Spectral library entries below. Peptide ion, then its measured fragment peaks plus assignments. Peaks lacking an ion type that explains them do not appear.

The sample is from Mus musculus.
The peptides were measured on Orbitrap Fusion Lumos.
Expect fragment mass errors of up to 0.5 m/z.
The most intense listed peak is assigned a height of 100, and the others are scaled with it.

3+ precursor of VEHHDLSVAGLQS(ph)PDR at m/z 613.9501
(175.1,93) [y(1)]
(201.1,33) [a(2)]
(366.2,38) [b(3)]
(387.2,100) [y(3)]
(409.9,67) [b(7)(2+)]
(456.2,91) [y(4)-H3PO4]
(554.2,35) [y(4)]
(584.2,70) [y(5)-H3PO4]
(618.3,58) [b(5)]
(731.3,47) [b(6)]
(754.3,93) [y(7)-H3PO4]
(755.3,36) [y(7)-H3PO4 iso1]
(800.3,87) [b(7)-H2O]
(801.4,37) [b(7)-H2O iso1]
(818.4,51) [b(7)]
(819.3,31) [b(7) iso1]
(852.4,39) [y(7)]
(1045.5,29) [b(10)]
ID confidence: 99%